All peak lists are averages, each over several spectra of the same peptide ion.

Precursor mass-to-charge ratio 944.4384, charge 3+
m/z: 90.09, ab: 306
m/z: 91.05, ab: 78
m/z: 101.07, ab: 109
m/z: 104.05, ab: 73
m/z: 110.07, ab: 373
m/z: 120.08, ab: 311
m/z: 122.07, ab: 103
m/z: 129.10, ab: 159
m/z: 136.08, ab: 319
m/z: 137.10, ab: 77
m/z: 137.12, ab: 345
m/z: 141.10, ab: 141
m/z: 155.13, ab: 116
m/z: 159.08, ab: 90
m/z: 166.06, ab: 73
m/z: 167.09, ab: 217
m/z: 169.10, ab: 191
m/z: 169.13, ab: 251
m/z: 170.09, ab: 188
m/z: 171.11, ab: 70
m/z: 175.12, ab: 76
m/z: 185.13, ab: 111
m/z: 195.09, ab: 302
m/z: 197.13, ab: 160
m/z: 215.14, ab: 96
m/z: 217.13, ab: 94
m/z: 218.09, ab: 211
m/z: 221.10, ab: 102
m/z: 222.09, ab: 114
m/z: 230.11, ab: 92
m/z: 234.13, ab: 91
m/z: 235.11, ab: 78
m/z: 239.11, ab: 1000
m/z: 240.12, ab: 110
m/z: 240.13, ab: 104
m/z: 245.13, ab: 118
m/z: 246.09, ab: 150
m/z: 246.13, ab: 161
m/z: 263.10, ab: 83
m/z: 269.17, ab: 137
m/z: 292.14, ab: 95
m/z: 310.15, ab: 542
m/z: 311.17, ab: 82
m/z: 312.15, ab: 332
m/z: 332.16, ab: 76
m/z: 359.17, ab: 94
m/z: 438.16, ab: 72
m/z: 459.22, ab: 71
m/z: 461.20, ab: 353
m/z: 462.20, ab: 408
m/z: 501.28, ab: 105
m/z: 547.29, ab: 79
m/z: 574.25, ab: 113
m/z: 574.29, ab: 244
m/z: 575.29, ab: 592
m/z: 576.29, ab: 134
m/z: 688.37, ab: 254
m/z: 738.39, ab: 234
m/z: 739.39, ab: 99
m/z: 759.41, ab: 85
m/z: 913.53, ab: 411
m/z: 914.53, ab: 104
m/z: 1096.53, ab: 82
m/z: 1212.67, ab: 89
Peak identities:
230.11: y1-NH3
110.07: imm. H
120.08: imm. F
136.08: imm. Y
Likeliest peptide: [+100.0160]-THAPVDFDTAVASTITSHDAGYINK[+100.0160]
Estimated confidence: 0.60

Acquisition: In terms of species, the sample is from Escherichia coli. Fragmented by HCD. MS2 resolution: low (0.5 m/z tolerance).